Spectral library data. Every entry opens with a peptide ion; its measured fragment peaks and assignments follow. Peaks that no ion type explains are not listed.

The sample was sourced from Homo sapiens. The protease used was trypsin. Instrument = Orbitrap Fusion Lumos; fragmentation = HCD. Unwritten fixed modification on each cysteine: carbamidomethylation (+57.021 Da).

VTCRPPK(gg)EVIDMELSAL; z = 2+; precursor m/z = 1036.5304
1. 376.116;55.6% = internal DME
2. 517.255;100.0% = b4
3. 770.881;38.0% = b12^2
4. 835.406;57.1% = b13^2
5. 835.908;75.3% = b13^2 M+1
6. 882.928;24.6% = b14-H2O^2
7. 891.946;25.1% = b14^2
8. 892.446;33.4% = b14^2 M+1
9. 970.990;31.6% = b16^2
10. 1082.537;45.0% = b8
11. 1181.607;67.2% = b9
12. 1294.698;60.9% = b10
13. 1295.700;76.2% = b10 M+1
14. 1409.705;62.6% = b11
15. 1540.785;30.8% = b12
16. 1541.781;35.2% = b12 M+1
17. 1669.819;55.8% = b13
Conf.: 0.99

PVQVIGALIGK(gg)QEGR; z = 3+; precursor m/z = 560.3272
1. 169.133;29.7% = a2
2. 197.128;16.7% = b2
3. 325.186;31.3% = b3
4. 424.251;18.5% = b4
5. 451.247;20.5% = y7^2
6. 489.243;28.2% = y4
7. 543.304;57.9% = y9^2
8. 594.360;18.0% = b6
9. 665.400;30.8% = b7
10. 788.403;100.0% = y6
11. 901.481;44.6% = y7
12. 1142.630;19.8% = y10
13. 1255.709;22.4% = y11
Conf.: 0.99

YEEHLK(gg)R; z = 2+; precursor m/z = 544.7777
1. 110.071;20.2% = immonium H
2. 136.075;80.3% = immonium Y
3. 175.119;44.4% = y1
4. 265.119;68.2% = a2
5. 293.113;80.5% = b2
6. 334.205;63.3% = y4^2
7. 389.719;70.6% = y5-H2O^2
8. 398.724;54.2% = y5^2
9. 417.258;38.8% = y2
10. 454.242;34.4% = y6-H2O^2
11. 463.247;57.7% = y6^2
12. 530.343;89.1% = y3
13. 667.400;84.6% = y4
14. 796.443;100.0% = y5
Conf.: 0.99